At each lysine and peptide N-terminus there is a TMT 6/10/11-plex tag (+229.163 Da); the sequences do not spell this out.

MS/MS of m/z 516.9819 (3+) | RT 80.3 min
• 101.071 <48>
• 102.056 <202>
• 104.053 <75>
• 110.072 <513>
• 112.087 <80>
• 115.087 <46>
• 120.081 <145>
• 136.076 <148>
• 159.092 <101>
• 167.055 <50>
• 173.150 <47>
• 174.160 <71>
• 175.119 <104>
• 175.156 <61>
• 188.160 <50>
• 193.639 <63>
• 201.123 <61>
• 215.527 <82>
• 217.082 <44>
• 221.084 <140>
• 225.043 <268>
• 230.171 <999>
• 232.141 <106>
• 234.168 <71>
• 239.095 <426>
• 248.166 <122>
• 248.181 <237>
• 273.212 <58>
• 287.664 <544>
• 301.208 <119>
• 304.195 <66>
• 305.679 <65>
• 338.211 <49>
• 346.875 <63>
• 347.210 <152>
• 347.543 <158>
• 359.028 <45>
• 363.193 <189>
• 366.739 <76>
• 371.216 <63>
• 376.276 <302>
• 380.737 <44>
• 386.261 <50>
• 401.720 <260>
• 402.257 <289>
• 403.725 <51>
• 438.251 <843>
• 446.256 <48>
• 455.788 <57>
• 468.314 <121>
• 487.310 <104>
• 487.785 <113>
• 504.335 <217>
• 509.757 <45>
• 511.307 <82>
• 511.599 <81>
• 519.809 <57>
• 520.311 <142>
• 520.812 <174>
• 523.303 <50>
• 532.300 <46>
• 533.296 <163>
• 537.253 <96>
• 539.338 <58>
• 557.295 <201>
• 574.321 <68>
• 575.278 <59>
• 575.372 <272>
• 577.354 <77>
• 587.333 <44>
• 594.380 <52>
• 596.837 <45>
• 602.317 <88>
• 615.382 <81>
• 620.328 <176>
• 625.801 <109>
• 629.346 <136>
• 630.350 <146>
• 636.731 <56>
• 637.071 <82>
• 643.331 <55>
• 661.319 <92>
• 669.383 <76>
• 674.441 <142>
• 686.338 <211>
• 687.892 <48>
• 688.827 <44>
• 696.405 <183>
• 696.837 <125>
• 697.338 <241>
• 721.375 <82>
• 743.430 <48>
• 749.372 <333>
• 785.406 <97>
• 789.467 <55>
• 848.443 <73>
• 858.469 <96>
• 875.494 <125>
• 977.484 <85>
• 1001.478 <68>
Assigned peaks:
cleaved tag	230.171
b5++	438.251
y1	376.276
y3	575.372
y2	504.335
immonium F	120.081
y4	674.441
b5	875.494
b2-NH3	468.314
b6++	487.785
y2-NH3	487.310
b5-NH3	858.469
p-NH3+++	511.307
b3-NH3	615.382
immonium R-NH3	112.087
b2-H2O++	234.168
b1++	193.639
y5	789.467
b7++	523.303
immonium Q	101.071
b8++	587.333
b4++	380.737
Candidates, best first:
- RVFQDVAQK [99%]
Modified residues: only the fixed ones
Theoretical neutral mass: 1547.9190 Da
Backbone bonds with an ion: 6 of 8
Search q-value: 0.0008
Precursor neutral mass: 1547.924 Da

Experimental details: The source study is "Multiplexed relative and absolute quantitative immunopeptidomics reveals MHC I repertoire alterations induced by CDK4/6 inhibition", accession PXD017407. This one is from Homo sapiens. Conditions of this sample: strain: SK-MEL-28; material: cultured cells; extract: MHC class I immunoprecipitated peptides. Protein digestion was performed with trypsin. Fragmentation by HCD; spectra measured on Q Exactive HF.